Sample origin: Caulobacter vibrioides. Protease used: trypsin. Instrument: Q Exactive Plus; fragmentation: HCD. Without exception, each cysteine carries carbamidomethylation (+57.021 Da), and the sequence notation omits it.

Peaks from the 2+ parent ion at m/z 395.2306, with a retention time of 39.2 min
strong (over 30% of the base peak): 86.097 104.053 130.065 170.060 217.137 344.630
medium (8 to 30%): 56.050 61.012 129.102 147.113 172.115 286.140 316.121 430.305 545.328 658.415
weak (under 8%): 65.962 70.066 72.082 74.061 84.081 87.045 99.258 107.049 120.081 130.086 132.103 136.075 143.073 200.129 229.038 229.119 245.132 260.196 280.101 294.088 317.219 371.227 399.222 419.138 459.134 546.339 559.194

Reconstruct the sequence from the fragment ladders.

A precursor at m/z 395.2306 with charge 2+ means a neutral mass of 788.447 Da.

Reading the y ions from the C-terminus, with water plus a proton (19.018) as the start:
y1 147.113: +128.095 = K
y2 260.196: +113.083 = L/I
y3 317.219: +57.023 = G
y4 430.305: +113.086 = L/I
y5 545.328: +115.023 = D
y6 658.415: +113.087 = L/I
Mass difference, last y ion to MH+: 131.04 = M

Sequence matched: MLDLGLK (theoretical mass 788.447 Da). The masses do not tell L from I, so that choice is not read from the ladders.

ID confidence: 0.99
Annotation:
147.113 → y1+
260.196 → y2+
317.219 → y3+
430.305 → y4+
545.328 → y5+
658.415 → y6+
245.132 → b2+
129.102 → y1-H2O+
130.086 → y1-NH3+
217.137 → a2+
229.119 → int. LD
286.140 → int. DLG
399.222 → int. LDLG
84.081 → Imm-K-NH3
86.097 → Imm-L/I
104.053 → Imm-M